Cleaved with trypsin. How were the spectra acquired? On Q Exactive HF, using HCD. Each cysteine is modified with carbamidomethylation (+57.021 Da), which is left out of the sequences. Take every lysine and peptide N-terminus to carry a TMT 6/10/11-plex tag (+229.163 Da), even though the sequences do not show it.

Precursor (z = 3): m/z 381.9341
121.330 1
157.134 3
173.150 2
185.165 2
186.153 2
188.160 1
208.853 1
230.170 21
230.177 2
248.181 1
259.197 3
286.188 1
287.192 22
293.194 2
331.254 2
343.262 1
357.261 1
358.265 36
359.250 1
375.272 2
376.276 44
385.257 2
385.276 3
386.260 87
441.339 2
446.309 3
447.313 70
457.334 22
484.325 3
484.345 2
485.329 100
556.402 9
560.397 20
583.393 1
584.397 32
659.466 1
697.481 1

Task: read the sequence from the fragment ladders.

The precursor ion at m/z 381.9341 carries charge 3+, so its neutral mass is 1142.780 Da.

From a start of water plus a proton (19.018), the y ions read from the C-terminal end:
y1 376.276: +357.258 = K(+229.16)
y2 447.313: +71.037 = A
y3 560.397: +113.084 = L/I
y4 659.466: +99.069 = V
From: last y ion; to: whole peptide (MH+); difference: 484.32 = a mass that would fit R + V, after taking off the terminal +229.16

b ions: N-terminus first, starting mass one proton (1.007):
b1 287.192: +286.185 = G with the terminal +229.16
b2 386.260: +99.068 = V
b3 485.329: +99.069 = V
b4 584.397: +99.068 = V
b5 697.481: +113.084 = L/I
Remaining mass between the last b ion and MH+ - H2O: 428.30 = a mass that would fit A + K(+229.16)

GVVVLAK matches; calculated mass 1142.779 Da. Note that the steps do not separate L from I.

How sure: confident, 99%
Fragment annotation: 230.170: intact tag | 259.197: a1 | 287.192: b1 | 358.265: a2 | 359.250: y1-NH3 | 376.276: y1 | 386.260: b2 | 447.313: y2 | 457.334: a3 | 485.329: b3 | 556.402: a4 | 560.397: y3 | 584.397: b4 | 659.466: y4 | 697.481: b5